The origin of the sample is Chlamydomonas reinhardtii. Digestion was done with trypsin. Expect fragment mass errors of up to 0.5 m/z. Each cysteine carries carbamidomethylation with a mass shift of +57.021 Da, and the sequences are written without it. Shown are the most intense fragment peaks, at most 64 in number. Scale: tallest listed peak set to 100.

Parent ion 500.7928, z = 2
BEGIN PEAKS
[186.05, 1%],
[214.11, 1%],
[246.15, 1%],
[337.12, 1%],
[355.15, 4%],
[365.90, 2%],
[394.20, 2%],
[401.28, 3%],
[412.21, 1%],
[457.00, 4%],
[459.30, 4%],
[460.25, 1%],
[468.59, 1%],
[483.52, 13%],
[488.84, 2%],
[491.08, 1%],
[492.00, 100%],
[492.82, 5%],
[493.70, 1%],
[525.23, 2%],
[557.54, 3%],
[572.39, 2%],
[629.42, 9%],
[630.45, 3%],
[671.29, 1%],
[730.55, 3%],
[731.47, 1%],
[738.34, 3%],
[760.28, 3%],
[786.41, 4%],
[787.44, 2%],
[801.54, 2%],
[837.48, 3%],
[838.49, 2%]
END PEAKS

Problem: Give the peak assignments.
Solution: 246.15 = y2, 459.30 = y4, 629.42 = y6, 730.55 = y7, 365.90 = y7^2+, 801.54 = y8, 355.15 = b4-NH3, 738.34 = b8-NH3, 837.48 = b9-NH3, 492.00 = precursor-H2O^2+, 460.25 = y4 isotope, 630.45 = y6 isotope, 731.47 = y7 isotope, 838.49 = b9-NH3 isotope

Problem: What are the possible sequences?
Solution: QAATGLNVVK, probability 99%

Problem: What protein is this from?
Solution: Regulator of chromosome condensation (CHLRE_08g370900v5, A0A2K3DH76), residues 305 to 314.

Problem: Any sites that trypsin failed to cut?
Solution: Zero missed sites.

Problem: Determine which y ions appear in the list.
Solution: y2, y4, y6, y7 and y8.